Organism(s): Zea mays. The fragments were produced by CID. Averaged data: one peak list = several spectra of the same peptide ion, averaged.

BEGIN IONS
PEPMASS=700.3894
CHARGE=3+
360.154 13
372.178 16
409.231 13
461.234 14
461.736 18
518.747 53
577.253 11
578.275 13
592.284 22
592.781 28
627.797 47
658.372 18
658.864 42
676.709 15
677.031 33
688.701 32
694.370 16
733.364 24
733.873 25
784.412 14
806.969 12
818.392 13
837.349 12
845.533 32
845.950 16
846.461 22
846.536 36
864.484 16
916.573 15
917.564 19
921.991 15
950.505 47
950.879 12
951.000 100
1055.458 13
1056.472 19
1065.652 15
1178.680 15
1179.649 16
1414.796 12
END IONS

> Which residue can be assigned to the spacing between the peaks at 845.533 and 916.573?
The interval measures 71.040 and matches alanine (A), residue mass 71.037.

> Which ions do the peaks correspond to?
409.23 -> y3 +VYK, 845.53 -> y7, 916.57 -> y8 +A, 1178.68 -> y10 +DF, 658.37 -> y11^2 +H, 1414.80 -> y12 +V, 806.97 -> y14^2 +VV, 864.48 -> y15^2 +D, 921.99 -> y16^2 +D, 950.51 -> y17^2 +G, 676.71 -> y18^3 +K, 372.18 -> b4, 784.41 -> b8, 461.23 -> b9^2 +H, 518.75 -> b10^2 +D, 592.28 -> b11^2 +F, 627.80 -> b12^2 +A, 845.95 -> b16^2, 694.37 -> parent-H2O^3, 592.78 -> b11^2 13C, 677.03 -> y18^3 13C, 846.46 -> b16^2 13C, 951.00 -> y17^2 13C

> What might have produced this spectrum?
1. AKGDDVVVHDFAPLLLVYK	high